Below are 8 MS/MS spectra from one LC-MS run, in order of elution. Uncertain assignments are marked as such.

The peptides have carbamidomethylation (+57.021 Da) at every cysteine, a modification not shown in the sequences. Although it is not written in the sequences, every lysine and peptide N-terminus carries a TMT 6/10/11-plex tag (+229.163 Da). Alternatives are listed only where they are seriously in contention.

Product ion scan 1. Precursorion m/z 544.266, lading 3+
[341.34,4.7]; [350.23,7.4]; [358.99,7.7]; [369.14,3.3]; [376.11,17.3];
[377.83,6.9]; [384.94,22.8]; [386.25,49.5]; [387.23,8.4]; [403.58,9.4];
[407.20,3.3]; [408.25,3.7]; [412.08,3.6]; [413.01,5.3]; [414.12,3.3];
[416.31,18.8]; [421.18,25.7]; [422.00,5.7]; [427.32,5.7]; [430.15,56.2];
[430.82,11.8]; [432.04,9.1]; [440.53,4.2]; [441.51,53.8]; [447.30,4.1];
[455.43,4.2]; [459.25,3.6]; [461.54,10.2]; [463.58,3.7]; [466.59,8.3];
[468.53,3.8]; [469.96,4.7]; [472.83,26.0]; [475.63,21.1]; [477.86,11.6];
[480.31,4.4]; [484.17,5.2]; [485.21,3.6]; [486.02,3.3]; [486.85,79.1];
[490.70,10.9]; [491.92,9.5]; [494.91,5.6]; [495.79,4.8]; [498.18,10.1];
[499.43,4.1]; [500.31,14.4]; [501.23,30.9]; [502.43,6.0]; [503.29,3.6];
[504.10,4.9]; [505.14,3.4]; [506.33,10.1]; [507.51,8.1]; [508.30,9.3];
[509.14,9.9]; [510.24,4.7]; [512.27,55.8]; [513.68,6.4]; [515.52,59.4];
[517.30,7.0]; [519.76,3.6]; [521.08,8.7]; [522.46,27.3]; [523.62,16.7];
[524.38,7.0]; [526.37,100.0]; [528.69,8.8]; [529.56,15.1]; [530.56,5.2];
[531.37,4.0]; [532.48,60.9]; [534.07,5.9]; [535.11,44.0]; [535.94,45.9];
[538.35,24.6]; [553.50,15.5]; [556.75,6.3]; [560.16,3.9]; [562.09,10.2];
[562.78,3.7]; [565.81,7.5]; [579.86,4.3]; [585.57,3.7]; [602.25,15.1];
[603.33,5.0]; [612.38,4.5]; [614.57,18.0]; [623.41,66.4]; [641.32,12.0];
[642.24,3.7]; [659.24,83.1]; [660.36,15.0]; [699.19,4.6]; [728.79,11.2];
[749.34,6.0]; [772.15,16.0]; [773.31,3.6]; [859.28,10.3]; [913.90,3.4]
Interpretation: HTGSSCIGTDPNR
How sure: secure
Competing matches: none found
PTMs: only the fixed ones | Molecular formula: C62[13C]4H108N21[15N]O24S | Explained intensity: 36% | Backbone bonds with an ion: 8 of 12 | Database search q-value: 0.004 | Taxon: Homo sapiens | Measured neutral mass: 1629.776 Da
Assigned peaks:
386.25,y3
501.23,y4
602.25,y5
659.24,y6
466.59,y8++
612.38,b4
859.28,b6
430.15,b6++
486.85,b7++
515.52,b8++
623.41,b10++
728.79,b12++
477.86,b7-H2O++
506.33,b8-H2O++
538.35,precursor-H2O+++
387.23,y3 13C
502.43,y4 13C
603.33,y5 13C
660.36,y6 13C

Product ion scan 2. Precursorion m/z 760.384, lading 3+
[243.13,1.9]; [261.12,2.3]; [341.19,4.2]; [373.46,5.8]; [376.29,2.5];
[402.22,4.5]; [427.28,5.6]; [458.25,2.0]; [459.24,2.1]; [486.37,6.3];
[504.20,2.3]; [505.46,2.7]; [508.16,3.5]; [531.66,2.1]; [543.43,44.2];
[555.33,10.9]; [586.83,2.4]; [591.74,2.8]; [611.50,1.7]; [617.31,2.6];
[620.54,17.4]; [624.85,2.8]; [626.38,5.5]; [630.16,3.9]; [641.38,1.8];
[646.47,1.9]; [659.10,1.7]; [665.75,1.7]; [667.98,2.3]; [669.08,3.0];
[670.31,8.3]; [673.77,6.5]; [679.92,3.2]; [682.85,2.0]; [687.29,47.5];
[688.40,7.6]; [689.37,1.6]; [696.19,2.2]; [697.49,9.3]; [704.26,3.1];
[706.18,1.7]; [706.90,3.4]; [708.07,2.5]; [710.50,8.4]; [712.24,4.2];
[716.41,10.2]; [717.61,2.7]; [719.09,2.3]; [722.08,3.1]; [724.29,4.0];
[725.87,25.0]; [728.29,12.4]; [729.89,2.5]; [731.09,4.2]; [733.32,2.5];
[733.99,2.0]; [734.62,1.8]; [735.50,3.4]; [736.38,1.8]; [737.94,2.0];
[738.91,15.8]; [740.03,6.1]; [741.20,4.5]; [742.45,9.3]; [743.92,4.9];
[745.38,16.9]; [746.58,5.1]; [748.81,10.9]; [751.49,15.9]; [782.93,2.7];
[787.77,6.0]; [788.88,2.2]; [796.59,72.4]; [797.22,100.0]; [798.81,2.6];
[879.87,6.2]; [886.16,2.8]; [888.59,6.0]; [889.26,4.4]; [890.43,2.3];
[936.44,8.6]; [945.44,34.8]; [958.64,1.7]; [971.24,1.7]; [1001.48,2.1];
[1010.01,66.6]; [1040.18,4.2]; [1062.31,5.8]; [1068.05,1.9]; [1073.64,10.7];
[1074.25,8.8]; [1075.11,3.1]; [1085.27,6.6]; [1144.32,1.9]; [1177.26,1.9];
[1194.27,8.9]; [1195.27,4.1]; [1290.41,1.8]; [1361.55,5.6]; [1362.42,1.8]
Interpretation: HHLQPENPGPGGAAPSLEQN
How sure: secure
Competing matches: none found
PTMs: only the fixed ones | Molecular formula: C95[13C]4H152N29[15N]O32 | Explained intensity: 54% | Backbone bonds with an ion: 11 of 19 | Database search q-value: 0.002 | Taxon: Homo sapiens | Measured neutral mass: 2278.130 Da
Assigned peaks:
261.12,y2
687.29,y6
886.16,y9
1194.27,y13
504.20,b2
617.31,b3
745.38,b4
543.43,b7++
620.54,b9++
697.49,b11++
725.87,b12++
797.22,b14++
945.44,b17++
1010.01,b18++
1073.64,b19++
716.41,b19+++
670.31,y6-NH3
728.29,b4-NH3
936.44,b17-H2O++
688.40,y6 13C
1195.27,y13 13C

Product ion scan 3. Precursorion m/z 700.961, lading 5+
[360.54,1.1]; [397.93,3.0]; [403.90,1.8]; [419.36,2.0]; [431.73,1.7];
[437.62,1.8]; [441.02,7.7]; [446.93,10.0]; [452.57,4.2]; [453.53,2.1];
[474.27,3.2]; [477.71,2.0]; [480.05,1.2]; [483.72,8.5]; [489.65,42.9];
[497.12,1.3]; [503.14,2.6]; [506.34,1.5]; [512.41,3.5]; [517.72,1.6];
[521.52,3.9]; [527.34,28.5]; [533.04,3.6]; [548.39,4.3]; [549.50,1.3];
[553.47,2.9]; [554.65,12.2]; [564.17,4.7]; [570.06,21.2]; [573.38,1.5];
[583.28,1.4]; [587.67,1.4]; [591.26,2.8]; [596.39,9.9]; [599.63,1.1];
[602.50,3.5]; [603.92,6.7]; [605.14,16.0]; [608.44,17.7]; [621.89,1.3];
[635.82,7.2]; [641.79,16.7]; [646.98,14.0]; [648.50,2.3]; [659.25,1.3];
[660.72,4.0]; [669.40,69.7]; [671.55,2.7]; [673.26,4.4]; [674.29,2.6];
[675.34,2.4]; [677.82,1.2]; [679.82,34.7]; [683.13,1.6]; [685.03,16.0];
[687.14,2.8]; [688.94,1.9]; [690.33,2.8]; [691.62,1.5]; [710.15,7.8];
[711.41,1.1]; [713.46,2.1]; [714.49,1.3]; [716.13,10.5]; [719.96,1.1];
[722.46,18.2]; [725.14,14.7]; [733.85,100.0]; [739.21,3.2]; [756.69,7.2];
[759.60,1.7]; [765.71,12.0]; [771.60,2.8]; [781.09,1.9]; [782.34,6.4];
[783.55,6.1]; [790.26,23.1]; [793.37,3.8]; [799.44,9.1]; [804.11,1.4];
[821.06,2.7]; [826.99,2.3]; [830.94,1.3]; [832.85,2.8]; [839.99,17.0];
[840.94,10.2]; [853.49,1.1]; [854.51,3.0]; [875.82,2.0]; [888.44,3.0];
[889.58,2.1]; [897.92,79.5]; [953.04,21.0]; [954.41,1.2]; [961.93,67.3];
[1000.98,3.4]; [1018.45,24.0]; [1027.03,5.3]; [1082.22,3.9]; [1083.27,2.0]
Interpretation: R(+0.98)PVHGESDTEQLQDDDIETTKVEMLR
How sure: probable
Competing matches: none found
PTMs: citrullination on R1 | Molecular formula: C141[13C]8H244N38[15N]2O54S | Explained intensity: 46% | Backbone bonds with an ion: 12 of 25 | Taxon: Homo sapiens | Measured neutral mass: 3499.769 Da
Assigned peaks:
419.36,y3
548.39,y4
839.99,y12++
897.92,y13++
961.93,y14++
1082.22,y16++
554.65,b8++
733.85,b11++
790.26,b12++
854.51,b13++
570.06,b13+++
608.44,b14+++
646.98,b15+++
1027.03,b16++
685.03,b16+++
765.71,b18+++
799.44,b19+++
725.14,y10++ or b11-H2O++
549.50,y4 13C

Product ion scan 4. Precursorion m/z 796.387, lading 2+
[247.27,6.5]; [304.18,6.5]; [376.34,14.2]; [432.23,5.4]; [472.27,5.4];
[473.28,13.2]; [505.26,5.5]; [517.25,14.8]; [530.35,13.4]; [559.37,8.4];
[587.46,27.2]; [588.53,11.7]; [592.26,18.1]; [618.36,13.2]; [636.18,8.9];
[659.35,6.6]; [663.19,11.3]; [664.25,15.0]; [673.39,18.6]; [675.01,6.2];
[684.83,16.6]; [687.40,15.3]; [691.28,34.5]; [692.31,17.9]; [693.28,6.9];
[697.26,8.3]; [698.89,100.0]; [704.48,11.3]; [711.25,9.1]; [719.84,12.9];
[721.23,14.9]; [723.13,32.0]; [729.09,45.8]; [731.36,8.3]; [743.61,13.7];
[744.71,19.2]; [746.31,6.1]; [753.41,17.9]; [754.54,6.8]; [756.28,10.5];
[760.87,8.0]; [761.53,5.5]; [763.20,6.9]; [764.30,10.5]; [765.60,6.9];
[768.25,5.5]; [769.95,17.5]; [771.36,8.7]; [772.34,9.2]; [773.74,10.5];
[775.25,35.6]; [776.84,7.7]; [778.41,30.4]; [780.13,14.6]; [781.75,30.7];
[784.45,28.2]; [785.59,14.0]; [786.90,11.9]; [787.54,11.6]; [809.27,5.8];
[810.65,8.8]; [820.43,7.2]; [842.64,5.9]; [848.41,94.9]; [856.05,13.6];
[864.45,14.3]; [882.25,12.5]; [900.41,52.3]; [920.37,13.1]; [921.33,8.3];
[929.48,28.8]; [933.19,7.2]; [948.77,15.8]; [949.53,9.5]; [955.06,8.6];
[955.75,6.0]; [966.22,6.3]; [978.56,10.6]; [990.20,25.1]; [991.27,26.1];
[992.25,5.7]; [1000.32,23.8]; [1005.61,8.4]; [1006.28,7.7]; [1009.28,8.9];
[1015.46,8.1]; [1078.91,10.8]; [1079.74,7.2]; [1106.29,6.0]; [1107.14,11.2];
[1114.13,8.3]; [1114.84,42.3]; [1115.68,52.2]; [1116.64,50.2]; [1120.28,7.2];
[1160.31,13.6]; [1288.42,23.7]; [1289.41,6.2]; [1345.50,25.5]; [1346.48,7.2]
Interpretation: ELSQIEACQGPM
How sure: favoured
Competing matches: none found
Measured neutral mass: 1590.759 Da
Assigned peaks:
304.18,y3
432.23,y4
592.26,y5
663.19,y6
1120.28,y10
472.27,b2
559.37,b3
687.40,b4
929.48,b6
1000.32,b7
1160.31,b8
1288.42,b9
1345.50,b10
659.35,a4
772.34,a5
787.54,precursor-H2O++
1289.41,b9 13C
1346.48,b10 13C

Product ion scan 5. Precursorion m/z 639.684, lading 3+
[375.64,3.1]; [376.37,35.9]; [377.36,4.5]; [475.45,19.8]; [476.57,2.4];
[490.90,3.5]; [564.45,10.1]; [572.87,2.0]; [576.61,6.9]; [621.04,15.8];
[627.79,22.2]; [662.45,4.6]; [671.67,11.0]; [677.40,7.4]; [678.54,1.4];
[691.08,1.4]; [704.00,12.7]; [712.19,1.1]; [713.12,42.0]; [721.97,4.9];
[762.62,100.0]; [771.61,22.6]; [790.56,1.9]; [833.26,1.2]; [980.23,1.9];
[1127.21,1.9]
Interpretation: DTN(+0.98)GSQFFITTVK
How sure: probable
Competing matches: DTNGSQ(+0.98)FFITTVK - outside chance
These differ only in where the modification sits.
PTMs: deamidation on N3 | Molecular formula: C81[13C]8H139N17[15N]2O27 | Explained intensity: 86% | Backbone bonds with an ion: 6 of 12 | Taxon: Homo sapiens | Measured neutral mass: 1916.030 Da
Assigned peaks under the best match:
376.37,y1
475.45,y2
576.61,y3
677.40,y4
790.56,y5
490.90,b7++
564.45,b8++
621.04,b9++
671.67,b10++
721.97,b11++
771.61,b12++
662.45,b10-H2O++
713.12,b11-H2O++
762.62,b12-H2O++
377.36,y1 13C
476.57,y2 13C
678.54,y4 13C

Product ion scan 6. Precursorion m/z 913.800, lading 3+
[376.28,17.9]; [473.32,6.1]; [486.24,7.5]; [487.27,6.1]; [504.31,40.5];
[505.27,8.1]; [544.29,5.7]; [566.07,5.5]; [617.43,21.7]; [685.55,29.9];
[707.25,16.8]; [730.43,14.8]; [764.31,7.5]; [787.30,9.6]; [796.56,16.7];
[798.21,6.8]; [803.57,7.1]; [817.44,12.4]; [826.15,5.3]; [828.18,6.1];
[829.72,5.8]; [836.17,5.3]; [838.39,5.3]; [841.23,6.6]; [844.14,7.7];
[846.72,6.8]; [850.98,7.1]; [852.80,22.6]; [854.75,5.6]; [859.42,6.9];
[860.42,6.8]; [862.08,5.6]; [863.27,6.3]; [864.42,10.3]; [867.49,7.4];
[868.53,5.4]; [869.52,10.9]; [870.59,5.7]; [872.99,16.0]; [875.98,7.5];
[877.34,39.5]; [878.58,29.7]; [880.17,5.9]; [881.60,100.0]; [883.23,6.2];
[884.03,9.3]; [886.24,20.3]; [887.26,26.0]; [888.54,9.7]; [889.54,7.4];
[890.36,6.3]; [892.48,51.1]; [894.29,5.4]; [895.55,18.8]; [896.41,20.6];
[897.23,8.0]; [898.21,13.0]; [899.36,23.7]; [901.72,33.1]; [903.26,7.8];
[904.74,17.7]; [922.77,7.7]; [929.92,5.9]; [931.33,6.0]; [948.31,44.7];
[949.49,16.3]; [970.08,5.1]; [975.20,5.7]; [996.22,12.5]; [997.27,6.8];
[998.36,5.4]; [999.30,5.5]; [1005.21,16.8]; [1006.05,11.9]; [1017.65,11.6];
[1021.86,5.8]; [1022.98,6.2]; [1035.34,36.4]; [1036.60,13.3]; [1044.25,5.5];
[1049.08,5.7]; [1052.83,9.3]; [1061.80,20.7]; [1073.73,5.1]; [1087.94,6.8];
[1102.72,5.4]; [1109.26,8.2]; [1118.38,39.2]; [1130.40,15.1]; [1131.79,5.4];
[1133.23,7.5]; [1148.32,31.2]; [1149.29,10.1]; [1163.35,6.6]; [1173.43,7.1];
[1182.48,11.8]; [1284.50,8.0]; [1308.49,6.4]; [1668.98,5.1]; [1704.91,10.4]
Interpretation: QGEYGLASICN(-17.03)GGGGASAM(+15.99)LIQK
How sure: uncertain
Competing matches: none found
Measured neutral mass: 2738.378 Da
Assigned peaks:
376.28,y1
504.31,y2
617.43,y3
730.43,y4
796.56,y14++
544.29,b3
707.25,b4
764.31,b5
1148.32,b9
1308.49,b10
817.44,b15++
1005.21,b19++
1061.80,b20++
1118.38,b21++
486.24,y2-H2O
787.30,y14-H2O++
1130.40,b9-H2O
996.22,b19-H2O++
1052.83,b20-H2O++
1109.26,b21-H2O++
852.80,y15++ or b16++
877.34,y5 or b6
887.26,b17-H2O++ or y16-H2O++
896.41,y16++ or b17++
948.31,y6 or b7
1035.34,y7 or b8
1182.48,b22++ or y22-H2O++
1704.91,y15 or b16
505.27,y2 13C
1149.29,b9 13C

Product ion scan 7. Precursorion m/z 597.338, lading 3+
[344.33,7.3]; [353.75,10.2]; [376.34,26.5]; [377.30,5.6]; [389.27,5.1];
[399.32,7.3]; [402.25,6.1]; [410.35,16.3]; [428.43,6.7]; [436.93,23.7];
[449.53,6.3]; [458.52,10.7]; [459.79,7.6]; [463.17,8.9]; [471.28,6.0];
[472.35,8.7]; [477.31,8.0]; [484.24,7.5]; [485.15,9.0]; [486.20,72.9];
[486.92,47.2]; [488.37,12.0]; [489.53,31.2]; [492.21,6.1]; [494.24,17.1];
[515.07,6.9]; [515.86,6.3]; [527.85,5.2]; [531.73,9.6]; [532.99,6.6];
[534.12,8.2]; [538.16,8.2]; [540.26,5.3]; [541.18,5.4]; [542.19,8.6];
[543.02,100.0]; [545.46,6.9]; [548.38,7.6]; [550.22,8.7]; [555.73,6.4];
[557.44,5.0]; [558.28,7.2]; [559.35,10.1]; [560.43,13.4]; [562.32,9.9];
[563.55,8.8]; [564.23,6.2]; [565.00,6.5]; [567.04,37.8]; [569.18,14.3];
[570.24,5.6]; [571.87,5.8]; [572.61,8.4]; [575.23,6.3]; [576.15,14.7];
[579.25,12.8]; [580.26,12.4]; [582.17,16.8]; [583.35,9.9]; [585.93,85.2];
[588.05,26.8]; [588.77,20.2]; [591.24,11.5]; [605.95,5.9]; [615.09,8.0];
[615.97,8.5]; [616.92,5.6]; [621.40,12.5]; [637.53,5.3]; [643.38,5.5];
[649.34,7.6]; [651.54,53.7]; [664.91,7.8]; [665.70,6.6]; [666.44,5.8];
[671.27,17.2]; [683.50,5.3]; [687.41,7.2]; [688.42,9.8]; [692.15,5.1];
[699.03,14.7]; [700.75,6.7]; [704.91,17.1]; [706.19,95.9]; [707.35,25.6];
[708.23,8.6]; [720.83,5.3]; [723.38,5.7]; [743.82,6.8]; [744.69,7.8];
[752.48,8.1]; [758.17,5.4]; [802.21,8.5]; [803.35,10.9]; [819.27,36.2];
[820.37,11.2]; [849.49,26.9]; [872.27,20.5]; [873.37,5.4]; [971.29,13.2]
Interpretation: GVTIASGGVLPNIHPE
How sure: secure
Competing matches: none found
PTMs: only the fixed ones | Molecular formula: C77[13C]4H133N20[15N]O24 | Explained intensity: 31% | Backbone bonds with an ion: 7 of 15 | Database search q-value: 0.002 | Taxon: Homo sapiens | Measured neutral mass: 1788.992 Da
Assigned peaks:
706.19,y6
819.27,y7
488.37,y9++
560.43,y11++
752.48,y15++
671.27,b5
872.27,b8
486.20,b9++
543.02,b10++
704.91,b13++
582.17,b11-H2O++ or b4-H2O
707.35,y6 13C
820.37,y7 13C
873.37,b8 13C

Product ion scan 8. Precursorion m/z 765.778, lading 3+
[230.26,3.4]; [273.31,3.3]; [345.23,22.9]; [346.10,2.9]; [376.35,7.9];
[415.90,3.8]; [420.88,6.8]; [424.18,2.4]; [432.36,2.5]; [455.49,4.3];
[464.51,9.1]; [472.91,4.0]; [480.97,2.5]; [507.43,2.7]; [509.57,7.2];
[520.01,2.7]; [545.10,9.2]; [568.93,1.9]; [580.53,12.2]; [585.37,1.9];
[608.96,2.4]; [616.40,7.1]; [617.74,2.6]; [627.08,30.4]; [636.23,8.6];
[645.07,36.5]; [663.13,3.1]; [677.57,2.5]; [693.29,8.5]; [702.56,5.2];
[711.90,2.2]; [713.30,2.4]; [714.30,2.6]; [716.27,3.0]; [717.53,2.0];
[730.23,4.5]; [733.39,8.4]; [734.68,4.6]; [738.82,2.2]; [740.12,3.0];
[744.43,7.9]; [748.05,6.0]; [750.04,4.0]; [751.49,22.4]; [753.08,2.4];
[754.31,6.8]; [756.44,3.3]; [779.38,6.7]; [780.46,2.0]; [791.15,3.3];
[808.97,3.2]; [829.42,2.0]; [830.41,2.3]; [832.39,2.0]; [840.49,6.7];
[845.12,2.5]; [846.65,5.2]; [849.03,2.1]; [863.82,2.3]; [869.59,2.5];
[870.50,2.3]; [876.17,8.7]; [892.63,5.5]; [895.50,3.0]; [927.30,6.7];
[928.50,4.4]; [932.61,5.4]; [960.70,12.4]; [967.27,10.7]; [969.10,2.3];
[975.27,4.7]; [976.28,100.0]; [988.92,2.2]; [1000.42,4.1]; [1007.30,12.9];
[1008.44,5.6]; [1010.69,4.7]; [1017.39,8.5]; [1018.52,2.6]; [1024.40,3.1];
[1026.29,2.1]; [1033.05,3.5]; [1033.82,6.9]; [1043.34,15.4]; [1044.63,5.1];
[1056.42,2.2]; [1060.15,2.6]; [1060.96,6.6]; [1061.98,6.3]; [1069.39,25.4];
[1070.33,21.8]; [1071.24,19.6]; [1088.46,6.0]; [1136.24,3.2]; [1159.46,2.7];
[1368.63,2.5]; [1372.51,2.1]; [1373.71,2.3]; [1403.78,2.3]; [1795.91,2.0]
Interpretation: N(+0.98)SIAYLDEAAGNLKK
How sure: secure
Competing matches: none found
PTMs: deamidation on N1 | Molecular formula: C94[13C]12H174N21[15N]3O31 | Explained intensity: 49% | Backbone bonds with an ion: 12 of 14 | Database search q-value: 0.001 | Taxon: Homo sapiens | Measured neutral mass: 2294.312 Da
Assigned peaks:
376.35,y1
733.39,y2
846.65,y3
1017.39,y5
580.53,y7++
645.07,y8++
1403.78,y9
702.56,y9++
840.49,y11++
876.17,y12++
932.61,y13++
976.28,y14++
345.23,b1
432.36,b2
616.40,b4
779.38,b5
892.63,b6
1007.30,b7
693.29,y9-H2O++
967.27,y14-H2O++
751.49,a5
545.10,b3 or y6++
636.23,y8-H2O++ or y8-NH3++
960.70,y4 or b14++
780.46,b5 13C
1008.44,b7 13C
1018.52,y5 13C

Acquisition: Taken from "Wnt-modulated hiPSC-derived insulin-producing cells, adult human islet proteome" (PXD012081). This sample is of Homo sapiens origin. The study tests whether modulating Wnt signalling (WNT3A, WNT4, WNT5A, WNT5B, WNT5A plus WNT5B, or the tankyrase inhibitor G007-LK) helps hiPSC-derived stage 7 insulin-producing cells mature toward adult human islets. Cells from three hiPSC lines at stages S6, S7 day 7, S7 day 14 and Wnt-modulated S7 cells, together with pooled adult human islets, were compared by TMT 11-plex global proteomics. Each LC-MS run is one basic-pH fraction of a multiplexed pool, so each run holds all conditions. The proteins had been digested by trypsin. Fragment spectra were generated by CID and measured on Orbitrap Fusion. MS2 resolution: low (0.5 m/z tolerance).